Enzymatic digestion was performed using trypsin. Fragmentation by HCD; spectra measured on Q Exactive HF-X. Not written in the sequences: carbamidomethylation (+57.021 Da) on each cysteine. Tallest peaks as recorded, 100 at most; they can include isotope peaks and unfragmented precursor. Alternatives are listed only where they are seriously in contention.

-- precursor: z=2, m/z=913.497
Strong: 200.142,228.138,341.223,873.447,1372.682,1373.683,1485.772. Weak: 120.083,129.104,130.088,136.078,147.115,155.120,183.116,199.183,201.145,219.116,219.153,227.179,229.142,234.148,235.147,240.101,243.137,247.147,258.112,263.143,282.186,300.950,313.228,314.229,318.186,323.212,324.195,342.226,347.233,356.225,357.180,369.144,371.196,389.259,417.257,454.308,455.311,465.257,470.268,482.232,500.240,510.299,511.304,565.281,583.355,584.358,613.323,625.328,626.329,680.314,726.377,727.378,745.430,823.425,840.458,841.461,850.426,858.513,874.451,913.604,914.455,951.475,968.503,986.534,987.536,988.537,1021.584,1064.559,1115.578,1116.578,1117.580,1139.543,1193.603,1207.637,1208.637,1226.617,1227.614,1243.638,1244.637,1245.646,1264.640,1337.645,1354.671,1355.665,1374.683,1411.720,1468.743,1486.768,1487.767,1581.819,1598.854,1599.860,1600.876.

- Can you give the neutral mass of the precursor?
  Taking the proton mass 1.00728 off the m/z and then multiplying by 2 gives 1824.979 Da.

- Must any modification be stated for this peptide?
  No, there is none to report.

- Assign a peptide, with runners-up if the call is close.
  NLLIEQELFTDYLSK - 99%

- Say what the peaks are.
  120.08 imm. F, 129.10 y1-H2O, 130.09 y1-NH3, 136.08 imm. Y, 147.12 y1, 199.18 internal LL-CO, 200.14 a2, 201.15 a2 iso1, 227.18 internal LL, 228.14 b2, 229.14 b2 iso1, 234.15 y2, 240.10 internal EQ-H2O, 243.14 internal IE, 258.11 internal EQ, 313.23 a3, 314.23 a3 iso1, 323.21 b3-H2O, 324.20 b3-NH3, 341.22 b3, 342.23 b3 iso1, 347.23 y3, 356.23 internal LIE, 371.20 internal IEQ, 454.31 b4, 455.31 b4 iso1, 500.24 internal IEQE, 510.30 y4, 511.30 y4 iso1, 583.36 b5, 584.36 b5 iso1, 613.32 y10-H2O++, 625.33 y5, 626.33 y5 iso1, 726.38 y6, 727.38 y6 iso1, 823.43 b7-NH3, 840.46 b7, 841.46 b7 iso1, 873.45 y7, 874.45 y7 iso1, 986.53 y8, 987.54 y8 iso1, 988.54 y8 iso2, 1115.58 y9, 1116.58 y9 iso1, 1117.58 y9 iso2, 1226.62 y10-NH3, 1227.61 y10-NH3 iso1, 1243.64 y10, 1244.64 y10 iso1, 1245.65 y10 iso2, 1354.67 y11-H2O, 1355.67 y11-H2O iso1, 1372.68 y11, 1373.68 y11 iso1, 1374.68 y11 iso2, 1468.74 y12-NH3, 1485.77 y12, 1486.77 y12 iso1, 1487.77 y12 iso2, 1581.82 y13-NH3, 1598.85 y13, 1599.86 y13 iso1, 1600.88 y13 iso2
Probable second peptide in the scan: VFAVFAELTGIDTDTTK, 2+, precursor 914.49. Ions: 247.15 b2, 318.19 b3, 417.26 b4, 850.43 y8, 951.48 y9, 1064.56 y10, 1193.60 y11, 1264.64 y12, 1411.72 y13